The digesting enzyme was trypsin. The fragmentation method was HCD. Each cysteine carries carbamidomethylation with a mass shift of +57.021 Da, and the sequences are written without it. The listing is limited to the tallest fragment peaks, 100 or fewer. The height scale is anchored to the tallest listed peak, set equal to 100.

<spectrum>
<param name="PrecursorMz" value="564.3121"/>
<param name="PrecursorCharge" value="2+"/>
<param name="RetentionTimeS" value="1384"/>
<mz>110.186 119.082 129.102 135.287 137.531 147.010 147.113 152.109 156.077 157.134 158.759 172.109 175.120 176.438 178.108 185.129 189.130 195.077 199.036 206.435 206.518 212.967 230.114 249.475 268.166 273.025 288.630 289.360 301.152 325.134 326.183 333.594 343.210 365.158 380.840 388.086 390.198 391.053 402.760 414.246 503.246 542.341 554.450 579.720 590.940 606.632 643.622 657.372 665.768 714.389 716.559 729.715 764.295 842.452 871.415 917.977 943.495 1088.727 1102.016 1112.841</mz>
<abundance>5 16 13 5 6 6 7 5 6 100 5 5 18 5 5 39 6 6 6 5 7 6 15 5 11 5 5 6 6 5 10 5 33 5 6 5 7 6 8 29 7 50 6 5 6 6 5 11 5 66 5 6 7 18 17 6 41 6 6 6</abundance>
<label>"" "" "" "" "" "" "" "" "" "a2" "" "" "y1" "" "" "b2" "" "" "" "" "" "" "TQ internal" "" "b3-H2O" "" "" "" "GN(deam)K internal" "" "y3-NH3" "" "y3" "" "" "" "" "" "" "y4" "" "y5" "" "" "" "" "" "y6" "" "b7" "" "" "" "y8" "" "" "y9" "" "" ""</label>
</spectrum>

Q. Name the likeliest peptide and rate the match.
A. AITQGN(deam)KAPAR (very high)

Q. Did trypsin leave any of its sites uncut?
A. 1 (after K7).

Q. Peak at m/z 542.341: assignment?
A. For m/z 542.341, the assignment is y5: the last 5 residues (KAPAR), charge 1+.